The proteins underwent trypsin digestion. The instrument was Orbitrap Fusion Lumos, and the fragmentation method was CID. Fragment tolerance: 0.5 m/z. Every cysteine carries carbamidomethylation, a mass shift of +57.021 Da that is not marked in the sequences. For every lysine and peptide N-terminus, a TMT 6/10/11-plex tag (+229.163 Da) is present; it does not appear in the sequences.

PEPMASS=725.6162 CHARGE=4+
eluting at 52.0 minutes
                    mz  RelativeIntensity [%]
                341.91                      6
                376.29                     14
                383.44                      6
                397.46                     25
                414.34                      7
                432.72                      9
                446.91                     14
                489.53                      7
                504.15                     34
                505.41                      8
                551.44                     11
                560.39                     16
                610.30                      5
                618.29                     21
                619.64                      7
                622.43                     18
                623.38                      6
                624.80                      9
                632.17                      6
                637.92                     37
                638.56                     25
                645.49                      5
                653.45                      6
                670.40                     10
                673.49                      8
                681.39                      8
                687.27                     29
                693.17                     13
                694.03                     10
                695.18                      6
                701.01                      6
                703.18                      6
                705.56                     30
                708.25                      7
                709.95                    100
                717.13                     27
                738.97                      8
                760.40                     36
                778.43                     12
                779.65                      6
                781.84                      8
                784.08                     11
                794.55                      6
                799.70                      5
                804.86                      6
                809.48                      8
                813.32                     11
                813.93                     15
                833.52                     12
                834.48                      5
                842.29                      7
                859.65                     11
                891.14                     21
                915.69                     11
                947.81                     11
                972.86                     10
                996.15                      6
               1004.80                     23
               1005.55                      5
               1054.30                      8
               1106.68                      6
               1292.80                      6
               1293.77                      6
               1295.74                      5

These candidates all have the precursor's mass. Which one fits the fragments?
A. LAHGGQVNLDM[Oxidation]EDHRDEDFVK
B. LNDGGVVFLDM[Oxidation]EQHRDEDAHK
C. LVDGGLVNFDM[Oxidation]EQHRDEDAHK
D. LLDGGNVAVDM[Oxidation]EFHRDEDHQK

A.

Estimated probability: 99%
Assigned peaks:
637.92: y8^2
504.15: b8^2
397.46: b6^2
1004.80: y14^2
618.29: b10^2
891.14: y12^2
622.43: y3
560.39: b9^2
376.29: y1
446.91: b7^2
833.52: y11^2
551.44: b3
947.81: y13^2
784.08: y18^3
813.32: b13^2
1054.30: y15^2
414.34: b2
632.17: y13^3
623.38: y3 M+1
703.18: y15^3